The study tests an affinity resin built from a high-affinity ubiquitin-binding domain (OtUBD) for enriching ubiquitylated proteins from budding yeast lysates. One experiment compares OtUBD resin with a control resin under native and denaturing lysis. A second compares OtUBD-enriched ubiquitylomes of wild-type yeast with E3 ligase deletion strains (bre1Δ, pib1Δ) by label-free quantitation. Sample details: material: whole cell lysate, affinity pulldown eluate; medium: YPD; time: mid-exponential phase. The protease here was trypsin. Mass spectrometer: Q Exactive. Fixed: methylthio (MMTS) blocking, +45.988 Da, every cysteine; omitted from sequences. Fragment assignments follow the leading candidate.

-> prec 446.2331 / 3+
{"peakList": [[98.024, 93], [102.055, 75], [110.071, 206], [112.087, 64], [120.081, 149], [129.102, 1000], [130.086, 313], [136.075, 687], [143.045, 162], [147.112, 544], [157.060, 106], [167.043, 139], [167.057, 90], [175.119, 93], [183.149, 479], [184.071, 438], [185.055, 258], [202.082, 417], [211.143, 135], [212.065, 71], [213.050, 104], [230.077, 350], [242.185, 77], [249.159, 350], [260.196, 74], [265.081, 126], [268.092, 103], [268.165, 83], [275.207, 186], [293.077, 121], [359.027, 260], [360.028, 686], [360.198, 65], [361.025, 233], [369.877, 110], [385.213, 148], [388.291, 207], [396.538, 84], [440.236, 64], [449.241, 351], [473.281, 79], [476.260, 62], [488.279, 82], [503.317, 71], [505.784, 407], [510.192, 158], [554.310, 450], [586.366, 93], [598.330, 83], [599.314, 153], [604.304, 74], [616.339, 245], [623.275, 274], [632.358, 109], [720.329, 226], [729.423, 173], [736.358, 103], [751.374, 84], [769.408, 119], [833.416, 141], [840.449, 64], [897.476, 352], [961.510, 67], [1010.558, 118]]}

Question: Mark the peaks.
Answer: 102.055 (imm(E)) | 110.071 (imm(H)) | 129.102 (y1-H2O) | 130.086 (y1-NH3) | 147.112 (y1) | 202.082 (a2) | 212.065 (b2-H2O) | 213.050 (b2-NH3) | 230.077 (b2) | 268.165 (internal PLG) | 275.207 (y2) | 369.877 (y10+++) | 385.213 (y6++) | 388.291 (y3) | 449.241 (y8++) | 476.260 (internal PLGAH) | 503.317 (y4) | 505.784 (y9++) | 554.310 (y10++) | 632.358 (y5) | 840.449 (y7) | 897.476 (y8) | 1010.558 (y9)

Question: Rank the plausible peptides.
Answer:
* NDPLGAHEDIKK (prob. 99%)